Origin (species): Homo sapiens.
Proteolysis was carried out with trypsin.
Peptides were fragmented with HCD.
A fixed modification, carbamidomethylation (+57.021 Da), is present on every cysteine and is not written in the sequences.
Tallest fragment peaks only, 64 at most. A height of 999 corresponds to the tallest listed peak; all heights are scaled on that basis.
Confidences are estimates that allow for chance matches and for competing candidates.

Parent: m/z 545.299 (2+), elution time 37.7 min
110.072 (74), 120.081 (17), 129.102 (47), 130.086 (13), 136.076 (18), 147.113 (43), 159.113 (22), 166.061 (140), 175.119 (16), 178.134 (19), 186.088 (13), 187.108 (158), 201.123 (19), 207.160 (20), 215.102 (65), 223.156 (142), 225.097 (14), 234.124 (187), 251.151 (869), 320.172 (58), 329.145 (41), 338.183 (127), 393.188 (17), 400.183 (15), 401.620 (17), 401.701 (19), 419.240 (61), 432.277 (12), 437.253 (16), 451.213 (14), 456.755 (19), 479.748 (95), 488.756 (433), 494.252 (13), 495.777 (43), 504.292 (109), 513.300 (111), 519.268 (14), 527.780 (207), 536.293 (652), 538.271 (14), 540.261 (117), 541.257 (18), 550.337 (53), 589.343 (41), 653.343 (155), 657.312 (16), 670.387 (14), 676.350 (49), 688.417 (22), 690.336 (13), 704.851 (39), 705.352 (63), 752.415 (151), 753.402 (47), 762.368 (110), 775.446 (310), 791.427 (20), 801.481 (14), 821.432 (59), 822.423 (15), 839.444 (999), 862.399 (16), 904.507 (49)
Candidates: {"LHSVLFM(ox)AR": "99%"}
Formula: C49H80N14O12S; Calculated mass: 1088.5801 Da; Protein: Conserved oligomeric Golgi complex subunit 1 (COG1, Q8WTW3)
Ions assigned:
110.072 74 immonium H
120.081 17 immonium F
129.102 47 ?
130.086 13 ?
136.076 18 ?
147.113 43 ?
159.113 22 internal SV-CO
166.061 140 ?
175.119 16 y1
178.134 19 ?
186.088 13 ?
187.108 158 internal SV
201.123 19 ?
207.160 20 ?
215.102 65 ?
223.156 142 a2
225.097 14 internal HS
234.124 187 ?
251.151 869 b2
320.172 58 b3-H2O
329.145 41 ?
338.183 127 b3
393.188 17 y3
400.183 15 ?
401.620 17 ?
401.701 19 ?
419.240 61 b4-H2O
432.277 12 ?
437.253 16 b4
451.213 14 ?
456.755 19 y8-CH4SO 2+
479.748 95 y8-H2O 2+
488.756 433 y8 2+
494.252 13 ?
495.777 43 ?
504.292 109 ?
513.300 111 prec-CH4SO 2+
519.268 14 ?
527.780 207 ?
536.293 652 prec-H2O 2+
538.271 14 ?
540.261 117 y4
541.257 18 ?
550.337 53 b5
589.343 41 y5-CH4SO
653.343 155 y5
657.312 16 ?
670.387 14 ?
676.350 49 ?
688.417 22 y6-CH4SO
690.336 13 ?
704.851 39 ?
705.352 63 ?
752.415 151 y6
753.402 47 ?
762.368 110 ?
775.446 310 y7-CH4SO
791.427 20 ?
801.481 14 ?
821.432 59 y7-H2O
822.423 15 y7-NH3
839.444 999 y7
862.399 16 ?
904.507 49 ?